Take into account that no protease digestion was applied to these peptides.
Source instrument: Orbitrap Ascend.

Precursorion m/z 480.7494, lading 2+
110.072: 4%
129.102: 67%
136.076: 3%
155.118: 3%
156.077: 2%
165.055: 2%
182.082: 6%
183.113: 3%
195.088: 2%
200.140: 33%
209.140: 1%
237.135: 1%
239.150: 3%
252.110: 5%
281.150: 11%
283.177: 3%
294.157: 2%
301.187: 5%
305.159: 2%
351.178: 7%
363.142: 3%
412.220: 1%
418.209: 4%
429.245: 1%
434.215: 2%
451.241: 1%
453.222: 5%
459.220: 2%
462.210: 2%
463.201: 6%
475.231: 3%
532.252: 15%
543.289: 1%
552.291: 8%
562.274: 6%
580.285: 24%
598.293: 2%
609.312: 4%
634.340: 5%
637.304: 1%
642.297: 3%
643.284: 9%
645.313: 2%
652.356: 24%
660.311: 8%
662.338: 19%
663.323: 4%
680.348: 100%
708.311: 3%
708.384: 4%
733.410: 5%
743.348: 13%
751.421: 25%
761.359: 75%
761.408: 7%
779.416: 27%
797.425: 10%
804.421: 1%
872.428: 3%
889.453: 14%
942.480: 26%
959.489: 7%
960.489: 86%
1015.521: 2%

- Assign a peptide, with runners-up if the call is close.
  - AKTQGGHVY - 0.99

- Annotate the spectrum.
  y1 = 182.082, y2 = 281.150, y3 = 418.209, y4 = 475.231, y5 = 532.252, y6 = 660.311, y7 = 761.359, y8 = 889.453, b2 = 200.140, b3 = 301.187, b4 = 429.245, b6 = 543.289, b7 = 680.348, b8 = 779.416, y6-NH3 = 643.284, y7-H2O = 743.348, y8-NH3 = 872.428, b2-NH3 = 183.113, b3-H2O = 283.177, b4-NH3 = 412.220, b7-H2O = 662.338, b7-NH3 = 663.323, b8-H2O = 761.408, a7 = 652.356, a8 = 751.421, p = 960.489, int. GH = 195.088, int. HV-CO = 209.140, int. HV = 237.135, int. GGH = 252.110, int. GHV = 294.157, int. GGHV = 351.178, immonium H = 110.072, immonium Y = 136.076

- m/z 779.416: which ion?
  The peak at m/z 779.416 is the ion b8, which here means the first 8 residues (AKTQGGHV), charge 1+.

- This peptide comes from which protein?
  RCC1 and BTB domain-containing protein 1 (RCBTB1, Q8NDN9), residues 300 to 308 (not unique: other genes encoding it, 1).

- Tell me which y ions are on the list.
  y1, y2, y3, y4, y5, y6, y7 and y8.

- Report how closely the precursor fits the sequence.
  Calculation gives m/z 480.7485, hence an error of +1.8 ppm.